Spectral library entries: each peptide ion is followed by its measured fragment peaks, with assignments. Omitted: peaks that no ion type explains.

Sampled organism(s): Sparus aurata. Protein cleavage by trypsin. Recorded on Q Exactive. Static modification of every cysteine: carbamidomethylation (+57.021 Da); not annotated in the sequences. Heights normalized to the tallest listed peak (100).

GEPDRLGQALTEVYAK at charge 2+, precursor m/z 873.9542
129.102 100.00 [y1-H2O]
130.086 58.99 [y1-NH3]
136.075 73.67 [imm. Y]
147.112 99.48 [y1]
201.122 19.17 [y2-NH3]
218.149 86.02 [y2]
381.211 78.61 [y3]
480.279 36.57 [y4]
609.324 17.95 [y5]
625.309 25.77 [b12-H2O++]
634.315 25.75 [b12++]
710.369 23.88 [y6]
780.917 58.30 [y14++]
924.447 22.22 [b9]
1037.531 48.88 [b10]
1138.577 18.93 [b11]
1267.624 59.17 [b12]
1366.682 52.84 [b13]
1529.752 43.18 [b14]
1600.778 23.54 [b15]
Reliability: 99%

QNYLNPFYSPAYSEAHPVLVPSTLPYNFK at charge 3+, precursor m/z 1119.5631
243.109 48.88 [b2]
245.129 10.52 [int. PF]
251.103 10.16 [int. YS]
278.113 10.58 [int. NY]
294.182 13.29 [y2]
332.161 9.53 [int. PAY]
375.166 12.32 [int. PYN]
388.162 19.02 [b3-H2O]
389.146 53.27 [b3-NH3]
391.198 23.26 [y3-NH3]
406.172 58.14 [b3]
408.224 12.64 [y3]
501.244 10.98 [b4-H2O]
502.230 15.63 [b4-NH3]
519.256 18.97 [b4]
615.289 24.33 [b5-H2O]
616.273 15.34 [b5-NH3]
633.298 9.19 [b5]
668.340 100.00 [y5]
781.424 10.37 [y6]
1066.558 72.91 [y9]
1115.585 15.83 [y20++]
1116.088 25.45 [y20++ isotope]
1159.096 10.92 [y21++]
1240.622 19.10 [y22++]
1278.714 10.68 [y11]
1362.688 30.23 [y24++]
1474.831 48.41 [y13]
1475.831 52.89 [y13 isotope]
1611.892 10.09 [y14]
Reliability: 99%

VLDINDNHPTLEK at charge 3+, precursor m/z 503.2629
110.071 22.62 [imm. H]
129.102 43.48 [y1-H2O]
130.086 31.47 [y1-NH3]
147.112 53.86 [y1]
185.164 100.00 [a2]
200.139 7.37 [int. IN-CO]
201.122 89.79 [int. LD-CO]
213.159 22.75 [b2]
215.138 5.84 [int. TL]
228.133 19.64 [int. IN]
229.117 25.39 [int. LD]
230.076 6.02 [int. ND]
252.108 6.16 [int. NH]
258.144 16.63 [y2-H2O]
276.154 16.46 [y2]
328.185 9.52 [b3]
343.160 5.38 [int. DIN]
389.237 8.46 [y3]
441.232 7.84 [int. PTLE]
477.237 5.92 [y8++]
481.176 6.63 [int. NDNH]
525.745 7.16 [y9-NH3++]
534.257 22.77 [y9++]
587.337 53.12 [y5]
590.799 15.16 [y10++]
639.800 5.97 [y11-NH3++]
648.312 22.05 [y11++]
704.854 8.74 [y12++]
724.395 10.93 [y6]
838.437 10.49 [y7]
953.464 13.96 [y8]
1050.482 8.75 [y9-NH3]
1067.507 27.73 [y9]
Reliability: 99%

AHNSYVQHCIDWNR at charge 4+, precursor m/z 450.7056
133.042 9.99 [imm. C(cam)]
136.075 100.00 [imm. Y]
159.091 29.30 [imm. W]
175.118 34.59 [y1]
181.107 8.96 [a2]
209.102 59.13 [b2]
228.133 15.94 [int. VQ]
266.123 9.45 [int. QH]
272.134 13.71 [y2-NH3]
289.160 30.10 [y2]
298.095 8.00 [int. HC]
323.144 19.64 [b3]
392.166 13.05 [b4-H2O]
410.176 32.15 [b4]
475.239 64.21 [y3]
500.722 17.50 [y7++]
545.244 8.98 [a5]
555.228 20.78 [b5-H2O]
555.746 18.58 [y8-H2O++]
556.243 19.90 [y8-NH3++]
573.238 23.94 [b5]
590.265 29.79 [y4]
703.348 13.16 [y5]
863.378 30.88 [y6]
1000.438 9.97 [y7]
Reliability: 99%